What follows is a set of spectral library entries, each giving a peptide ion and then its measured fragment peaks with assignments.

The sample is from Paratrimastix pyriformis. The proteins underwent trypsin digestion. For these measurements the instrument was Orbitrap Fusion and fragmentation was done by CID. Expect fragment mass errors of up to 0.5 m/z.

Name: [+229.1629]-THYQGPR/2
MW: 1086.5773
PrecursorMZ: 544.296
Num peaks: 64
173.2 5
212.2 8
230.2 12
303.3 8 a1
312.1 8 y3-NH3
329.2 7 y3
331.3 10 b1
355.3 6
369.1 5
379.4 4
383.2 4
407.3 3
408.6 9 b5++
428.3 3
437.2 4
440.2 7
448.0 5
450.5 5
457.2 19 y4
466.3 14
468.1 11 b2
486.0 5
496.3 10
505.3 9
506.1 8
509.6 3
511.6 7
512.3 79
513.3 17
514.2 25
515.2 4
515.9 3
517.7 3
521.0 5
522.1 33
523.1 25
525.6 6
526.2 23
527.1 6
534.8 21
535.7 100
538.2 5
568.4 3
579.0 8
586.3 4
603.1 12 a3 or y5-NH3
620.2 14 y5
631.3 17 b3
692.4 4
731.1 4
757.3 21 y6
758.2 7 y6 isotope
759.4 22 b4
816.3 13 b5
858.4 9
890.2 4
897.4 12
913.4 6 b6
929.2 9
930.2 9
931.5 7
932.3 35
933.4 45
934.7 8
Reliability: 0.99

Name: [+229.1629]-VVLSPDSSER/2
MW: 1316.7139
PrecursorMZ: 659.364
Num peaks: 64
230.3 16
269.1 1
287.2 2
300.3 1
301.3 10 a1
304.1 1 y2
328.6 4
329.3 27 b1
356.1 1
391.3 1
400.3 3 a2
428.3 26 b2
429.1 2
430.1 3
443.2 2
448.2 1
460.1 3 y4-H2O
461.2 3 y4-NH3
471.3 1
478.3 100 y4
479.4 5 y4 isotope
501.4 2
513.3 2 a3
540.7 1
541.4 25 b3
542.5 2 b3 isotope
593.1 1
600.5 2
610.4 3 b4-H2O
627.4 1
628.3 32 b4
629.5 2 b4 isotope
635.2 2
638.4 7
641.2 2
644.3 8
650.3 18 precursor-H2O++
673.2 2
690.2 12 y6
717.3 1
760.3 1
777.4 21 y7
817.4 2
839.6 2
840.6 96 b6
888.4 1
890.4 25 y8
891.5 2 y8 isotope
909.4 2
927.5 4 b7
989.6 48 y9
996.3 2
1001.5 2
1014.6 5 b8
1088.8 10
1125.6 2
1143.6 14 b9
1144.6 2 b9 isotope
1159.7 6
1160.7 6
1161.6 6
1162.6 19
1163.7 8
1164.7 2
Reliability: 0.99

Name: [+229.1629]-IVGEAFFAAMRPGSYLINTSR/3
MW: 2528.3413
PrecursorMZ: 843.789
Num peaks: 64
315.2 6 a1
343.3 8 b1
344.3 3
442.4 7 b2
499.3 3 b3
532.8 4
628.4 12 b4
629.4 4 b4 isotope
698.0 6 y12++
699.4 14 b5
700.4 6 b5 isotope
711.7 9
712.4 19 b11++
714.9 3
749.6 4
769.2 3
787.4 4
812.8 3
818.3 5
824.5 5
825.9 3
827.0 3
829.6 11
832.6 10 b14++
835.0 4
837.9 11 precursor-H2O+++
900.3 7
904.5 8
914.2 12 b15++
916.2 5
951.9 22 y17++
970.9 23 b16++
974.9 3
993.6 4 b7
1010.5 3 y9
1011.6 4
1017.9 3
1021.2 3
1024.0 6
1026.9 3
1027.7 18
1036.1 5
1045.0 41 y19++
1062.6 3
1064.8 7
1065.9 4
1081.2 12
1084.4 11 b18++
1085.3 6
1086.1 7
1090.7 4
1094.5 93 y20++
1107.6 39 y10
1108.6 24 y10 isotope
1109.5 3
1134.6 3 b19++
1135.5 11 b9
1151.1 17
1156.7 3
1178.8 21
1180.6 4
1187.5 100
1188.7 18
1189.4 8
Reliability: 0.99

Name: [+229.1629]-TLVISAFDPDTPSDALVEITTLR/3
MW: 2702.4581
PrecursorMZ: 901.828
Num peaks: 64
300.3 6
314.2 6
389.2 19 y3
399.0 10
481.5 6 b7++
490.3 32 y4
491.3 7 y4 isotope
543.3 10 b3
603.4 21 y5
604.6 5
656.3 20 b4
658.0 41 y12++
684.2 5
695.1 22
695.9 31
708.6 11 y13++
712.2 5
732.3 47 y6
733.7 20
743.5 5 b5
796.7 10
805.5 29 y15-H2O++
806.3 6
814.2 41 y15++
815.0 100
816.6 6
831.5 21 y7
832.6 8 y7 isotope
871.8 14 y16++ or b15-H2O++
872.6 11
880.7 18 b15++
881.4 5
890.2 23
936.8 12
937.7 20
944.6 10 y8
945.5 11 y17++
961.6 24 b7
962.6 15 b7 isotope
978.3 5
987.0 40 b17++
1015.6 8 y9
1025.5 8
1026.5 6
1051.6 12
1076.6 85 b8
1077.7 59 b8 isotope
1107.5 15 b19++
1108.2 24
1149.8 5
1158.7 54
1190.9 6
1200.1 15
1256.8 52
1265.6 10 b22++
1288.7 7 b10
1289.8 6 b10 isotope
1314.8 35 y12
1315.9 23 y12 isotope
1317.0 5
1389.9 24 b11
1390.9 26
1628.0 6 y15
1629.1 9
Reliability: 0.99